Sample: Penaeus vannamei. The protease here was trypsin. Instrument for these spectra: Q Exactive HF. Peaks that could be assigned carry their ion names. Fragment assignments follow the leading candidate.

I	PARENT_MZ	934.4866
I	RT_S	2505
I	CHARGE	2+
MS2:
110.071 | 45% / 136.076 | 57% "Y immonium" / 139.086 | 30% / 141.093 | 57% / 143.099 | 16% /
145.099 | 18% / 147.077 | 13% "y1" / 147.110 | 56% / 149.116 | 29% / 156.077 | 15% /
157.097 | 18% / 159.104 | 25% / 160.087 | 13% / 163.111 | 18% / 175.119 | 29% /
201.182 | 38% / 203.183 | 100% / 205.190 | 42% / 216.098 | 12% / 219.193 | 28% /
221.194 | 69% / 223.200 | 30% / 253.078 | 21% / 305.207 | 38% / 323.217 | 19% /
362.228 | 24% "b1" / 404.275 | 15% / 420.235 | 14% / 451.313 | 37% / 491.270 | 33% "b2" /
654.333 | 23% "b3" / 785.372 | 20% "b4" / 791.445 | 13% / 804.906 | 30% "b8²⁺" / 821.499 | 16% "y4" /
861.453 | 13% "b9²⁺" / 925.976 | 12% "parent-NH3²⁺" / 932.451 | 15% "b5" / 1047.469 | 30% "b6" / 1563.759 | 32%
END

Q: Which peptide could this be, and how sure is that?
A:
1) (itraq8)-GEYMFDK(itraq8)ELQ (confidence 99%)

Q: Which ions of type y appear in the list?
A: y1 and y4.

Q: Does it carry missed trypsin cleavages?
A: Number missed: 1, directly after K7.

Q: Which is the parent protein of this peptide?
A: Ferritin (C7M84_017430, A0A423SK61), residues 161 to 170.